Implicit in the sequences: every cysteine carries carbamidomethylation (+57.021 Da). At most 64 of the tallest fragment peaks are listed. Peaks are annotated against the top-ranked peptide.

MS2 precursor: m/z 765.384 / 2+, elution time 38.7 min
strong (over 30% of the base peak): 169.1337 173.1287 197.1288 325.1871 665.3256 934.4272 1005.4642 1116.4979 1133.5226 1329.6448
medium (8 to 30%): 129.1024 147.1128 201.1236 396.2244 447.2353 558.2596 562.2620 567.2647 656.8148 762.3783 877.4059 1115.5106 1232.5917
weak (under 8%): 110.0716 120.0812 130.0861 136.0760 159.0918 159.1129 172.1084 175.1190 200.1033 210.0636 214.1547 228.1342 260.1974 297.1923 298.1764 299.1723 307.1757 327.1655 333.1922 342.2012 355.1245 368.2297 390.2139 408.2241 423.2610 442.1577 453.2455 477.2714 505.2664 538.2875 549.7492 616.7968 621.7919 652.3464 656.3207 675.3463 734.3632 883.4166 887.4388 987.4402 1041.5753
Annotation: y1-H2O 129.1024, y1-NH3 130.0861, y1 147.1128, immonium W 159.0918, internal-VP-CO 169.1337, internal-QA-CO 172.1084, a2 173.1287, internal-VP 197.1288, internal-QA 200.1033, b2 201.1236, internal-VQ 228.1342, b3 298.1764, internal-VQA 299.1723, internal-PVQ 325.1871, y2 333.1922, y3 390.2139, internal-PVQA 396.2244, y4 447.2353, internal-PVQAG 453.2455, y11-H2O++ 558.2596, y5 562.2620, y11++ 567.2647, y12++ 616.7968, y13-H2O++ 656.3207, y13-NH3++ 656.8148, y13++ 665.3256, y6 675.3463, y7 762.3783, y8 877.4059, y9 934.4272, y10 1005.4642, y11-H2O 1115.5106, y11-NH3 1116.4979, y11 1133.5226, y12 1232.5917, y13 1329.6448
Putative peptide: TVPVQAGDSLDGGWK, 0.99
PTMs: none | Formula: C67H104N18O23 | Cleavages seen: 13 of 14 | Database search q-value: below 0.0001 | Order taken from the database: T1-V2

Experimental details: Sample from Cupriavidus necator H16. Sample details: strain: H16 (DSM 428); genome: GCA_000009285.2; material: whole cells; setting: chemostat steady state; medium: minimal medium, ammonium limitation (fructose carbon source); dilution rate: 0.20 per hour. Proteins were subjected to digestion with trypsin. Spectra from Q Exactive HF, fragmentation method HCD.